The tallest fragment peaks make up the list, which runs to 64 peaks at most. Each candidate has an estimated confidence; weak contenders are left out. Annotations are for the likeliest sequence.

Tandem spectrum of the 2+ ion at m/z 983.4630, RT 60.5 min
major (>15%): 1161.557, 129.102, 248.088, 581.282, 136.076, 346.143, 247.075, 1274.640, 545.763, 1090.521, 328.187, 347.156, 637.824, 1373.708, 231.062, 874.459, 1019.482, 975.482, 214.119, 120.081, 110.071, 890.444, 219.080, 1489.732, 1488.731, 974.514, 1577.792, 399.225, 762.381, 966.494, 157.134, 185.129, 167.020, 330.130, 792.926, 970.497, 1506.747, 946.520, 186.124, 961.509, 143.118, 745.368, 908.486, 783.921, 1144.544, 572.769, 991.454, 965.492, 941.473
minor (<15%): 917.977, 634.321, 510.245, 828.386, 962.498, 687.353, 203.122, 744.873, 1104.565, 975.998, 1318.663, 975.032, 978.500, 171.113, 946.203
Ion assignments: 248.088 -> y2 +ND, 347.156 -> y3 +V, 171.113 -> b2 +GL, 634.321 -> b6, 762.381 -> b7 +Q, 890.444 -> b8 +Q, 1019.482 -> b9 +E, 510.245 -> b9(2+), 1090.521 -> b10 +A, 545.763 -> b10(2+), 1161.557 -> b11 +A, 581.282 -> b11(2+), 1274.640 -> b12 +L, 637.824 -> b12(2+), 1373.708 -> b13 +V, 687.353 -> b13(2+), 1488.731 -> b14 +D, 744.873 -> b14(2+), 231.062 -> y2-NH3, 330.130 -> y3-NH3, 572.769 -> b11-NH3(2+), 143.118 -> a2, 157.134 -> int AL-CO, 185.129 -> int AL, 186.124 -> int GK, 214.119 -> int VN, 219.080 -> int DM-CO, 247.075 -> int DM, 328.187 -> int LVD, 346.143 -> int VDM, 399.225 -> int ALVD, 136.076 -> imm. Y, 1489.732 -> b14 iso1
Putative peptide: GLYGKDQQEAALVDMVND
Conf.: firm
Other contenders: nothing close
Mods: none
Calculated mass: 1964.9150 Da
Explained intensity: 64%
Cleavages seen: 12 of 17
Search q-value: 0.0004
Protein match: Glutathione S-transferase P (GSTP1, P09211)
Protein positions: 78-95
Order taken from the database: G1-L2, Y3-D6, N17-D18

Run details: Species listed for the study: Escherichia coli and Homo sapiens. Recorded for this sample: strain: A549; material: cells. Digestion: none; peptides measured without protease treatment. Mass spectrometer: Orbitrap Exploris 480. Fragmentation method: HCD.